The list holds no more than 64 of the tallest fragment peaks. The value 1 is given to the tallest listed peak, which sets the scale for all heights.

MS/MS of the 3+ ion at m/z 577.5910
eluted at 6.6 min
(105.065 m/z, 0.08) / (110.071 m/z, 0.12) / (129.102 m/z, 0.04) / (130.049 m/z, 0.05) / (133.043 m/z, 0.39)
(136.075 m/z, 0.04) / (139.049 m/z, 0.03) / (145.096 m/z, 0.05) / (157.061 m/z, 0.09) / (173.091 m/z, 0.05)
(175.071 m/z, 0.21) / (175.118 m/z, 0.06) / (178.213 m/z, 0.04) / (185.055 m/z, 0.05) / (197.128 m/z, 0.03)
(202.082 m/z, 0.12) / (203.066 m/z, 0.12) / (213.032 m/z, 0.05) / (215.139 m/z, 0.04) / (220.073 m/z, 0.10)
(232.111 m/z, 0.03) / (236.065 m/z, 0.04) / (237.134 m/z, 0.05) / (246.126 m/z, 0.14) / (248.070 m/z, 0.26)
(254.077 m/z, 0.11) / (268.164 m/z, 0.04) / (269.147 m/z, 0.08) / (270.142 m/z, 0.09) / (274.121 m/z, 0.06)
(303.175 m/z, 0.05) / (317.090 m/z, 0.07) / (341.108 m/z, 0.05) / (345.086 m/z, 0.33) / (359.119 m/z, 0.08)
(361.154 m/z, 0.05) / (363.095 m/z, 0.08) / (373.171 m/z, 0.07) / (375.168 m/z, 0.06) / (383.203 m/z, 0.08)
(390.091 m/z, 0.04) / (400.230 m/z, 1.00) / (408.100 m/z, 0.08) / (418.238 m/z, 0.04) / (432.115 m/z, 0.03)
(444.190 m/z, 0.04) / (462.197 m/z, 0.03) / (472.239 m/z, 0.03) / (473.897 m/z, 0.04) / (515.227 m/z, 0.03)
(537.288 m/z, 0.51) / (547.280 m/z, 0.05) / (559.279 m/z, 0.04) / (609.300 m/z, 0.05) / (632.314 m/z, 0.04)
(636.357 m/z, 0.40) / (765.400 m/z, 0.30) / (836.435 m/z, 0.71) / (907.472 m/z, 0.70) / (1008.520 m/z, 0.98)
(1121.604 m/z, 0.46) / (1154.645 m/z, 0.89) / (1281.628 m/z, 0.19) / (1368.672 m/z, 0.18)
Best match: DSC(+57.02)SC(+57.02)LTAAEVHPAGR (99%)
Mods: carbamidomethylation on C3 and carbamidomethylation on C5; Calculated monoisotopic mass: 1729.7512 Da; Mass error: -0.0 ppm; Cleavages seen: 13 of 15; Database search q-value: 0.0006; Measured neutral mass: 1729.751 Da; Stretches of unproven order: D1-S2, A14-G15
Assigned peaks:
400.230,y4
1008.520,y10
836.435,y8
907.472,y9
537.288,y5
1121.604,y11
636.357,y6
133.043,immonium C(cam)
345.086,b3-H2O
765.400,y7
248.070,int SC(+57.02)
175.071,a2
1281.628,y12
1368.672,y13
246.126,int C(+57.02)L-CO
203.066,b2
110.071,immonium H
220.073,int SC(+57.02)-CO
363.095,b3
269.147,y5 2+
383.203,y7 2+
408.100,int C(+57.02)SC(+57.02)
373.171,int TAAE
274.121,int C(+57.02)L
375.168,int C(+57.02)LT
175.118,y1
145.096,int TA-CO
173.091,int TA
237.134,int VH
303.175,y3
185.055,b2-H2O
361.154,int SC(+57.02)L
390.091,int C(+57.02)SC(+57.02)-H2O
215.139,int LT
632.314,y12-H2O 2+
462.197,int SC(+57.02)LT
432.115,b4-H2O
197.128,int LT-H2O

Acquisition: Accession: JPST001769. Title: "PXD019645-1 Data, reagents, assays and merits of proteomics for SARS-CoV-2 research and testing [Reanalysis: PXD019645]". Digested with trypsin. Instrument = Orbitrap Fusion Lumos.